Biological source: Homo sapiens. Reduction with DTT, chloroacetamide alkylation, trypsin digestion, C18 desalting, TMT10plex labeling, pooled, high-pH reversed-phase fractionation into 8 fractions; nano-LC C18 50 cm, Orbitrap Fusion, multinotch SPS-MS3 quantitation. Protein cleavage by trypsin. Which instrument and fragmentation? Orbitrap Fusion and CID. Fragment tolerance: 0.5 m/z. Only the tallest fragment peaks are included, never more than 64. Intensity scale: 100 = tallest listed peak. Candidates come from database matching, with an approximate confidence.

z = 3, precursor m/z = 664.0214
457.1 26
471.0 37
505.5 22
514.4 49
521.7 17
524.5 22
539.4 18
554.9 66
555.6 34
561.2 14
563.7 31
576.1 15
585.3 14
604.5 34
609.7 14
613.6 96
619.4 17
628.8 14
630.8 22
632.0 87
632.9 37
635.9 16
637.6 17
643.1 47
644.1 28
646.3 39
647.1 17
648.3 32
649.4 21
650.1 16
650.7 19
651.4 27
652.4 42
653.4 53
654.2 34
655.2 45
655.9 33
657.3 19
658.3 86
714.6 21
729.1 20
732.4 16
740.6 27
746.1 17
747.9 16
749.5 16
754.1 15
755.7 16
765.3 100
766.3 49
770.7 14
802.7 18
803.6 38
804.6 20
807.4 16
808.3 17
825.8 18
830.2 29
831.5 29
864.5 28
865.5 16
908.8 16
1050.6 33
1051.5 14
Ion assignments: 471.0 [b7++], 505.5 [b8-H2O++], 514.4 [b8++], 524.5 [y4+], 604.5 [b4+], 613.6 [b10++], 651.4 [y6-NH3+], 658.3 [parent-H2O+++], 732.4 [b5+], 765.3 [y7+], 766.3 [y7+ M+1], 803.6 [b6+], 804.6 [b6+ M+1], 864.5 [y8+], 865.5 [y8+ M+1], 908.8 [b16++], 1050.6 [y10+], 1051.5 [y10+ M+1]
Proposed sequence: (tmt)-GVAFQAHSVVPGSFMAR (99%)
Modifications: a TMT 6/10/11-plex tag on the N-terminus
Precursor error: -1.7 ppm
Cleavages seen: 9 of 16
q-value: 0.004
From protein: GAS2-like protein 1 (GAS2L1, Q99501)
Location: 84-100
Observed mass: 1989.042 Da
Residues whose order the peaks leave open: G1-F4, P11-S13, F14-A16